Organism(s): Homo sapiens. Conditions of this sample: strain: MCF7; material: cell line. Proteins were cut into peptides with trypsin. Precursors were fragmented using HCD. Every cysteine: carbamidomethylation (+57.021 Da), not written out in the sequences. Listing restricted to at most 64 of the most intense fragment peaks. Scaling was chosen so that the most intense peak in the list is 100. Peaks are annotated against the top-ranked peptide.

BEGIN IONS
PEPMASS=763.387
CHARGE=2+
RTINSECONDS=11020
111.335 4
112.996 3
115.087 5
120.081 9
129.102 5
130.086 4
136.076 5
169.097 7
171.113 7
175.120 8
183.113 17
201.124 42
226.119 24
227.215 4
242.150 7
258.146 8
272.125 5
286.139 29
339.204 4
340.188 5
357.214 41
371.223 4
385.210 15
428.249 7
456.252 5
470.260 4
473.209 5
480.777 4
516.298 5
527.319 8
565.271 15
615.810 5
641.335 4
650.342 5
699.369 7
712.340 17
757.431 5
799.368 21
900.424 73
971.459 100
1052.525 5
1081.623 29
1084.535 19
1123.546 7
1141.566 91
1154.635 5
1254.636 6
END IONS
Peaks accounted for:
m/z 175.120: y1+ +R
m/z 565.271: y4+ +FNE
m/z 712.340: y5+ +F
m/z 799.368: y6+ +S
m/z 900.424: y7+ +T
m/z 971.459: y8+ +A
m/z 1084.535: y9+ +L
m/z 1141.566: y10+ +G
m/z 1254.636: y11+ +L
m/z 272.125: b3+ +VGN(deam)
m/z 385.210: b4+ +L
m/z 1123.546: y10-H2O+
m/z 129.102: a2+
m/z 357.214: a4+
m/z 171.113: internal LG
m/z 242.150: internal GLA
m/z 286.139: internal GN(deam)L
m/z 120.081: immonium F
Match: VGN(deam)LGLATSFFNER
Confidence: almost certain
Molecular formula: C68H104N18O22 | Share of listed intensity explained: 67% | Species: Homo sapiens | Measured neutral mass: 1524.759 Da | Order not shown by the fragments: V1-N3, F11-E13